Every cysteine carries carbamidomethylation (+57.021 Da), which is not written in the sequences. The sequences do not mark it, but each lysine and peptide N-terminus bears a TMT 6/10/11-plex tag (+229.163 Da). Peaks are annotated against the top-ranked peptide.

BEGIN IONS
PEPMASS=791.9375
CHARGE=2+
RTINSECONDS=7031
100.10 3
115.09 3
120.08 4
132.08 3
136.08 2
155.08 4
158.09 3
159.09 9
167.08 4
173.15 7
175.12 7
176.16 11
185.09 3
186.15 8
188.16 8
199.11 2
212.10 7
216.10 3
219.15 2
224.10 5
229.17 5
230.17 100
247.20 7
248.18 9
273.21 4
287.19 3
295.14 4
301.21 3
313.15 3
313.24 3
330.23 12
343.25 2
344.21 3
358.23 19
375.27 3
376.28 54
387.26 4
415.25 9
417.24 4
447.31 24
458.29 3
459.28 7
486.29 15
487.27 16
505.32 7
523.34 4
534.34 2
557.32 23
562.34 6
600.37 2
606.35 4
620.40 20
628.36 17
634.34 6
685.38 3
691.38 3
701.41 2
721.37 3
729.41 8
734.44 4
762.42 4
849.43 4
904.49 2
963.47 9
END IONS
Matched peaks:
376.28  y1 +K
523.34  y2 +F
620.40  y3 +P
734.44  y4 +N
358.23  b1 +Q
487.27  b2 +E
634.34  b3 +F
721.37  b4 +S
849.43  b5 +Q
963.47  b6 +N
330.23  a1
459.28  a2
606.35  a3
120.08  immonium F
230.17  tag ion
Sequence: QEFSQNPFK
Reliability: secure, 99%
Modifications: only the fixed ones; Molecular formula: C67[13C]8H113N15[15N]2O20; Theoretical neutral mass: 1581.8557 Da; Intensity explained: 48%; Measured neutral mass: 1581.860 Da; Residues whose order the peaks leave open: none

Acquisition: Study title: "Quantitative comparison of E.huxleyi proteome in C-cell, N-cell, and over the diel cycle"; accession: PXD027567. Sample from Emiliania huxleyi. The proteins were cleaved with trypsin. The instrument in this experiment was Q Exactive HF; ions were fragmented by HCD.